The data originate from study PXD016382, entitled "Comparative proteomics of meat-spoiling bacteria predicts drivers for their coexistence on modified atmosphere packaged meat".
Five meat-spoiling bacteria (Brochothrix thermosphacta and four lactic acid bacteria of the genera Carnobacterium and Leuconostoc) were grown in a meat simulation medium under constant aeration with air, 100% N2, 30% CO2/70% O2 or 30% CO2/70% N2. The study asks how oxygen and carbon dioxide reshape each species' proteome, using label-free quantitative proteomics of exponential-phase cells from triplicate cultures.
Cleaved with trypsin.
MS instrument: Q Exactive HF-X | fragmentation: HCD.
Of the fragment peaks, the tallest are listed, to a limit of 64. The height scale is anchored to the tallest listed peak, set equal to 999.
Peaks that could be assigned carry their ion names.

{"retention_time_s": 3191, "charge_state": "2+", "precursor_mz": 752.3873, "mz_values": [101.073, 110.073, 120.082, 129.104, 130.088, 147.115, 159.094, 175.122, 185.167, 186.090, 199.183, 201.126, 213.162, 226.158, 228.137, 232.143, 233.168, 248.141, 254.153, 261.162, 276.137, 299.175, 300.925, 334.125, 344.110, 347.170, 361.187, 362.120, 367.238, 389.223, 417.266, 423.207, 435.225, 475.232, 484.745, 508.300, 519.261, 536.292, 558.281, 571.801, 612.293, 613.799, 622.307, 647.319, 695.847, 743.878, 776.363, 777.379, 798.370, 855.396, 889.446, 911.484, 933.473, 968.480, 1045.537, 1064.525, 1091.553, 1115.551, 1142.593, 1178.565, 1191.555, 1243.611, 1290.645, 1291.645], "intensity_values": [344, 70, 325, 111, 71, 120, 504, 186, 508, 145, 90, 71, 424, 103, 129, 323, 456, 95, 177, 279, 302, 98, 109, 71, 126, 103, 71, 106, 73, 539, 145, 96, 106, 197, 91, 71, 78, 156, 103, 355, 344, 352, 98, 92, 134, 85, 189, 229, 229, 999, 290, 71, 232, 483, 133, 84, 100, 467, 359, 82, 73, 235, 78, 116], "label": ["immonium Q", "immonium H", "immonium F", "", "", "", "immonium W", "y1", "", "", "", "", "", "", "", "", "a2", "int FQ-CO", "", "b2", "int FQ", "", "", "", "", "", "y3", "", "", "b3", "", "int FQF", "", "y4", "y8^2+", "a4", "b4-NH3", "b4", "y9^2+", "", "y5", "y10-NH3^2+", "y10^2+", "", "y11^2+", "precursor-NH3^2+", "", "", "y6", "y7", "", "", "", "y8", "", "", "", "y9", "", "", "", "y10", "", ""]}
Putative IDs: {"LFQFLGWHNGER": "almost certain"}
Modified residues: none; Share of listed intensity explained: 56%; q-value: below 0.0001; Measured neutral mass: 1502.760 Da; Order not shown by the fragments: G10-E11